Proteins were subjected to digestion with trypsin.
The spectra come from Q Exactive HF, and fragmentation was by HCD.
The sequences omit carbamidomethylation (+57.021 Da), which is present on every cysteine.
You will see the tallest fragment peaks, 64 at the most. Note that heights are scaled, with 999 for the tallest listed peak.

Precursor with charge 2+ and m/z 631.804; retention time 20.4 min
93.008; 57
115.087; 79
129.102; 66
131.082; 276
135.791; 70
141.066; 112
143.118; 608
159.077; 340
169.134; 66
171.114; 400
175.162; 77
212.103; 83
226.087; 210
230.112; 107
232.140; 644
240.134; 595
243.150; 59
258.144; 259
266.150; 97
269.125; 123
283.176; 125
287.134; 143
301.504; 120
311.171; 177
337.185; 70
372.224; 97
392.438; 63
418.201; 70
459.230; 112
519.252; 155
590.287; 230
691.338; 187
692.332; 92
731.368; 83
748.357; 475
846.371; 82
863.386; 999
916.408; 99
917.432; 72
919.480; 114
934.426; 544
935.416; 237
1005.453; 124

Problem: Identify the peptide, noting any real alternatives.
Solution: GLSAADGTATADGR [confident]

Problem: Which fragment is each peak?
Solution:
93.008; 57 unknown
115.087; 79 unknown
129.102; 66 unknown
131.082; 276 SA-CO internal
135.791; 70 unknown
141.066; 112 SA-H2O internal
143.118; 608 a2
159.077; 340 SA internal
169.134; 66 unknown
171.114; 400 b2
175.162; 77 unknown
212.103; 83 SAA-H2O internal
226.087; 210 unknown
230.112; 107 SAA internal
232.140; 644 y2
240.134; 595 b3-H2O
243.150; 59 unknown
258.144; 259 b3
266.150; 97 unknown
269.125; 123 unknown
283.176; 125 unknown
287.134; 143 unknown
301.504; 120 unknown
311.171; 177 b4-H2O
337.185; 70 unknown
372.224; 97 unknown
392.438; 63 unknown
418.201; 70 y4
459.230; 112 unknown
519.252; 155 y5
590.287; 230 y6
691.338; 187 y7
692.332; 92 unknown
731.368; 83 unknown
748.357; 475 y8
846.371; 82 y9-NH3
863.386; 999 y9
916.408; 99 y10-H2O
917.432; 72 unknown
919.480; 114 unknown
934.426; 544 y10
935.416; 237 unknown
1005.453; 124 y11

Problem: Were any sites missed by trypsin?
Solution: None present.

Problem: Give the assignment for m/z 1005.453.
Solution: The ion observed at m/z 1005.453 is y11. It represents the last 11 residues (AADGTATADGR), charge 1+.

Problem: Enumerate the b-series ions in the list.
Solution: b2 and b3.

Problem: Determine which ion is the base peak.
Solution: The peak at m/z 863.386 is y9: the last 9 residues (DGTATADGR), charge 1+.